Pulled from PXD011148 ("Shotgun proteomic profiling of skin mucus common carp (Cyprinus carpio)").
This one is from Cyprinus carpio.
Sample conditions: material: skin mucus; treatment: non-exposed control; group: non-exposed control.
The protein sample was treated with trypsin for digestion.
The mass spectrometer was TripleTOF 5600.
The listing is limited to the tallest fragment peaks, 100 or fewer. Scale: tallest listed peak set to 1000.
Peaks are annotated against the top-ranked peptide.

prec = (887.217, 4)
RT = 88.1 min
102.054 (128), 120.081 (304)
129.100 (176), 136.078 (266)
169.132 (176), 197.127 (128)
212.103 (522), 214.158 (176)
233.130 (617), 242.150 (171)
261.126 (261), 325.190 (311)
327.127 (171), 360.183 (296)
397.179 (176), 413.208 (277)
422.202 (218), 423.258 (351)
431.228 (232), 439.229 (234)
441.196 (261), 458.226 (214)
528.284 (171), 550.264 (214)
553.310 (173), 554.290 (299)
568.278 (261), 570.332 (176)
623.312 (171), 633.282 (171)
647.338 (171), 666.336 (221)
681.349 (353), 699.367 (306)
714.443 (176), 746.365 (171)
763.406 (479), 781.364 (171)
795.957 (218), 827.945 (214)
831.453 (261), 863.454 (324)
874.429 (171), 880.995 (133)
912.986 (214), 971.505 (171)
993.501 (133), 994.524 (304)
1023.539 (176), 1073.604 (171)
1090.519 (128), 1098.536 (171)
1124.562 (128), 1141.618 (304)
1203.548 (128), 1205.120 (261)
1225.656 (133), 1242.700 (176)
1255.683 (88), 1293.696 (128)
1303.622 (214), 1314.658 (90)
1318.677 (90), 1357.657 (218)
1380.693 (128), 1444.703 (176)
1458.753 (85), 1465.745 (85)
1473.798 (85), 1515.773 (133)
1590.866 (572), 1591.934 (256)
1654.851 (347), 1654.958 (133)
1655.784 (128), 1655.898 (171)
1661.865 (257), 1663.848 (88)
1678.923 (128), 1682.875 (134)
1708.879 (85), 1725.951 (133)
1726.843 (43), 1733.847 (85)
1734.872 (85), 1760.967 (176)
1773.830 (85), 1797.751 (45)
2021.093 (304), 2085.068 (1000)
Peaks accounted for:
m/z 423.258: y3 +YLK
m/z 570.332: y4 +F
m/z 1444.703: y13
m/z 1654.851: y15 +PI
m/z 827.945: y15(2+)
m/z 863.454: y16(2+) +A
m/z 912.986: y17(2+) +V
m/z 994.524: y18(2+) +Y
m/z 2085.068: y19 +P
m/z 1205.120: y22(2+) +PNL
m/z 458.226: b4
m/z 699.367: b6 +LQ
m/z 1023.539: b9 +PVQ
m/z 129.100: y1-H2O
m/z 553.310: y4-NH3
m/z 1225.656: y10-H2O
m/z 1293.696: y12-CH4SO
m/z 1590.866: y15-CH4SO
m/z 1708.879: y16-NH3
m/z 831.453: y16-CH4SO(2+)
m/z 1760.967: y17-CH4SO
m/z 2021.093: y19-CH4SO
m/z 327.127: b3-H2O
m/z 441.196: b4-NH3
m/z 554.290: b5-NH3
m/z 681.349: b6-H2O
m/z 431.228: internal-PYVA
m/z 439.229: internal-PVQN
m/z 528.284: internal-PYVAP
m/z 102.054: imm E
m/z 120.081: imm F
m/z 136.078: imm Y
Proposed sequence: QSEILQPVQNPNLPYVAPISGGLREGM(+15.99)AFYLK (confidence 90%)
Mods: oxidation on M27 | Chemical formula: C161H253N41O47S | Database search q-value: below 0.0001 | Species: Cyprinus carpio | Order taken from the database: Q1-I4, L5-Q6, P7-Q9, P11-L13, P18-I19, S20-A28, Y30-K32